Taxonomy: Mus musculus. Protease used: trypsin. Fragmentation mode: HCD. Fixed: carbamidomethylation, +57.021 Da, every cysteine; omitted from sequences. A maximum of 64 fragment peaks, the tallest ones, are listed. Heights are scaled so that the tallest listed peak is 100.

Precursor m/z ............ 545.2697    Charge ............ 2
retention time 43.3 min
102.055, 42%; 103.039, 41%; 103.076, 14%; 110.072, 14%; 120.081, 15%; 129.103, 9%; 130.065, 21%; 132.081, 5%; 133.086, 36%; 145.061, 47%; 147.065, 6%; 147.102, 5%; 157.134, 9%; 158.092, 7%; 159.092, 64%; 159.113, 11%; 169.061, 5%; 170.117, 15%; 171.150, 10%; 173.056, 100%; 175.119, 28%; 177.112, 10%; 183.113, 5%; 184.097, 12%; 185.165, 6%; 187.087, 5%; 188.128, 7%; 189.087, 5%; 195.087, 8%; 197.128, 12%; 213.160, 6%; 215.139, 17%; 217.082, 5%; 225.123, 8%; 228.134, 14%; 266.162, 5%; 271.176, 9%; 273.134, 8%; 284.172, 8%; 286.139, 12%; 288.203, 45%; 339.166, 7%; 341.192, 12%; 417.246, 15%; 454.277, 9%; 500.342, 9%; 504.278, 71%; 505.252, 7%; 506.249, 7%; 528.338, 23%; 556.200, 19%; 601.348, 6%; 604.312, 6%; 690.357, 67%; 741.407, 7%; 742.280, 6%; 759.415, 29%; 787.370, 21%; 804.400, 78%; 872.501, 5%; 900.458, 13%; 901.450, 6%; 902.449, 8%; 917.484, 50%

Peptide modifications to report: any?
Yes. To be listed: carbamylation on the N-terminus.

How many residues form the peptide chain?
8 residues.

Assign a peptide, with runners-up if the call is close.
(carb)-ELNWSELR (confidence 0.90)

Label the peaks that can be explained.
175.119 y1+, 288.203 y2+, 417.246 y3+, 504.278 y4+, 690.357 y5+, 804.400 y6+, 917.484 y7+, 173.056 b1+, 286.139 b2+, 158.092 y1-NH3+, 271.176 y2-NH3+, 787.370 y6-NH3+, 900.458 y7-NH3+, 145.061 a1+, 189.087 SE-CO internal, 217.082 SE internal, 228.134 LN internal, 102.055 immonium E, 159.092 immonium W

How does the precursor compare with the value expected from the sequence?
From the calculated m/z, 545.2698, an error of -0.2 ppm follows.

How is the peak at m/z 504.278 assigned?
m/z 504.278 represents y4+, namely the last 4 residues (SELR), charge 1+.

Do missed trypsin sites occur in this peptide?
No missed cleavages.